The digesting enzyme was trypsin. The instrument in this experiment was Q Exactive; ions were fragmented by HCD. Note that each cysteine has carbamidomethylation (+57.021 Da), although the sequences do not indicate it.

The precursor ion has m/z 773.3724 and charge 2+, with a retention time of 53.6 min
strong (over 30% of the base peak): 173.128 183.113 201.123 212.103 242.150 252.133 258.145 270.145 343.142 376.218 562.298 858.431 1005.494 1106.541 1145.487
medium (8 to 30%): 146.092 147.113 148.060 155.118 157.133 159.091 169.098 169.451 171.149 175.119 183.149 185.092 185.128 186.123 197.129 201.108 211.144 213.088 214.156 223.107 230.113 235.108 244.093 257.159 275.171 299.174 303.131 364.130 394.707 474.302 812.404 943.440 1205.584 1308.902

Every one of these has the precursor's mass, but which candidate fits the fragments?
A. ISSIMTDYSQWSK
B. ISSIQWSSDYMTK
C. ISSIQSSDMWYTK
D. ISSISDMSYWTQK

The answer is D, ISSISDMSYWTQK.

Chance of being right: 0.90
Peak labels: y1+ = 147.113, W immonium = 159.091, a2+ = 173.128, b2-H2O+ = 183.113, b2+ = 201.123, y2-H2O+ = 257.159, y2-NH3+ = 258.145, b3-H2O+ = 270.145, y2+ = 275.171, y3+ = 376.218, y4+ = 562.298, y7+ = 943.440, y9+ = 1145.487